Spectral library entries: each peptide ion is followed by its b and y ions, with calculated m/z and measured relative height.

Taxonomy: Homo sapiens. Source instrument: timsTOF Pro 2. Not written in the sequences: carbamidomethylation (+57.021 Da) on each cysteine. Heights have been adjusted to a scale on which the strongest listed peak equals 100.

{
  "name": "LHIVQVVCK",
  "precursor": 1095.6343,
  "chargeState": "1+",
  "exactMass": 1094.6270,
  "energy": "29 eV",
  "MZ": [251.15, 591.36, 633.34, 732.41, 789.50, 949.53, 982.55],
  "h": [84.7, 76.5, 83.7, 44.9, 69.4, 100.0, 74.5],
  "label": ["b2", "b5", "y5", "y6", "b7", "b8", "y8"]
}

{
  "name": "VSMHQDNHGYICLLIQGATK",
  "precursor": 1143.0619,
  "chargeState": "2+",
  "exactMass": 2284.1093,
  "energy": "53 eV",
  "MZ": [504.28, 583.27, 617.36, 730.45, 949.39, 1003.56, 1006.42],
  "h": [68.2, 76.4, 100.0, 81.8, 26.4, 78.2, 74.6],
  "label": ["y5", "b5", "y6", "y7", "b8", "y9", "b9"]
}

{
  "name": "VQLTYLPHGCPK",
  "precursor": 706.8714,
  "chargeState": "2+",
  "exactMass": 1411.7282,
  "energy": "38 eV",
  "MZ": [341.22, 404.20, 442.27, 461.22, 598.28, 605.33, 695.33, 808.41, 971.48, 1072.52, 1185.61],
  "h": [29.9, 43.3, 78.4, 100.0, 58.2, 56.0, 87.3, 66.4, 81.3, 34.3, 96.3],
  "label": ["b3", "y3", "b4", "y4", "y5", "b5", "y6", "y7", "y8", "y9", "y10"]
}